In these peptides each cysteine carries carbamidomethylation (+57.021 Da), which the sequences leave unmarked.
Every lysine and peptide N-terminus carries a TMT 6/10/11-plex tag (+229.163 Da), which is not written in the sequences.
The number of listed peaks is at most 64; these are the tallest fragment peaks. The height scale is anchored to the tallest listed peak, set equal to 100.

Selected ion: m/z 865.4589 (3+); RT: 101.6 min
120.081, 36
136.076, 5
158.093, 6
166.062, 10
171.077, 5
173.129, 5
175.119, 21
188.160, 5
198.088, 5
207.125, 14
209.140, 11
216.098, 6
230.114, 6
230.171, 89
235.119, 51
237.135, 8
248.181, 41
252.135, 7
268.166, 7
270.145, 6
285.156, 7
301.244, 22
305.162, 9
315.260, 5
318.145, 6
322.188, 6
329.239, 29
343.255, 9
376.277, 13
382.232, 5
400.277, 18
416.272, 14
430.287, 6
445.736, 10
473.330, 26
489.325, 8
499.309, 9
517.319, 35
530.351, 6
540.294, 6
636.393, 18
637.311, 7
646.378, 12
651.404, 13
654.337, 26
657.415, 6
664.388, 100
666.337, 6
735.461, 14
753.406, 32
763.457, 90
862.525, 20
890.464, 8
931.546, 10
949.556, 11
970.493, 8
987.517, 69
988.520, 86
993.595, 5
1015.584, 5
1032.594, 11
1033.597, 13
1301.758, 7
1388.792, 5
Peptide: VSTFVVSTVNTQDPHVNAFFR (99%)
Elemental formula: C115[13C]4H181N30[15N]O34; Theoretical neutral mass: 2593.3492 Da; Protein match: Dedicator of cytokinesis protein 10 (Dock10, Q8BZN6); Position in protein: 845-865; Taxon: Mus musculus; Order taken from the database: T8-D13, A18-F19
Assigned peaks: 120.081 = F immonium | 158.093 = y1-NH3 | 175.119 = y1 | 198.088 = int NT-H2O | 207.125 = int PH-CO | 209.140 = int HV-CO | 216.098 = int NT | 230.114 = int TQ | 230.171 = tag ion | 235.119 = int PH | 237.135 = int HV | 285.156 = int VNA | 301.244 = a1 | 305.162 = y2-NH3 | 322.188 = y2 | 329.239 = b1 | 416.272 = b2 | 445.736 = y7^2 | 489.325 = a3 | 499.309 = b3-H2O | 517.319 = b3 | 540.294 = y4 | 636.393 = a4 | 637.311 = y5-NH3 | 646.378 = b4-H2O | 654.337 = y5 | 664.388 = b4 | 666.337 = int PHVNAF | 735.461 = a5 | 753.406 = y6 | 763.457 = b5 | 862.525 = b6 | 890.464 = y7 | 931.546 = b7-H2O | 949.556 = b7 | 970.493 = y8-NH3 | 987.517 = y8 | 1032.594 = b8-H2O | 1033.597 = b8-H2O M+1

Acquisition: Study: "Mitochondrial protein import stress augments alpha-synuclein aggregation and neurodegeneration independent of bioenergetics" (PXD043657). The sample analysed here came from Mus musculus. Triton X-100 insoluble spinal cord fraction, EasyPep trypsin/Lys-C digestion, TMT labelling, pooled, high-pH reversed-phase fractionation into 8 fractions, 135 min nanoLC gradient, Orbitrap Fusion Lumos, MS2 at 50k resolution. Sample details: material: spinal cord, Triton X-100 insoluble fraction; extract: 0.5% Triton X-100 insoluble fraction. Proteins were digested with trypsin. Run on Orbitrap Fusion Lumos.